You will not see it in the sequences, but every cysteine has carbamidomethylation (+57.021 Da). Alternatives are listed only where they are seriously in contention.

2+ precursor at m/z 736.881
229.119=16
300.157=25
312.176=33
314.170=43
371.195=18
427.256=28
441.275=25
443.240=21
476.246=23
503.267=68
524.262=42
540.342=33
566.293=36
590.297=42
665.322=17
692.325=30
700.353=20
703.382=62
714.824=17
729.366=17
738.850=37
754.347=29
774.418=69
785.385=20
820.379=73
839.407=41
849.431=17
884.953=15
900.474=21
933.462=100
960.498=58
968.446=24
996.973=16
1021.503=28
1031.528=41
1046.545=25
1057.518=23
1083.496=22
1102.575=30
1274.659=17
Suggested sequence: VEAAAAWAISPCVK - confident, 99%
PTMs: only the fixed ones; Elemental formula: C66H105N17O19S; Intensity explained: 32%; Cleavages seen: 9 of 13; Precursor neutral mass: 1471.747 Da
Identified fragments: [(229.119, "b2"), (300.157, "b3"), (371.195, "b4"), (503.267, "y4"), (590.297, "y5"), (703.382, "y6"), (774.418, "y7"), (960.498, "y8"), (1031.528, "y9"), (1102.575, "y10")]

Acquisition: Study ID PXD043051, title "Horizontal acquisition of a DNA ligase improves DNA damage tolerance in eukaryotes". The origin of the sample is Adineta vaga. Sample conditions: material: whole animal soluble protein extract. Protein cleavage by trypsin. The measurements were made on timsTOF Pro.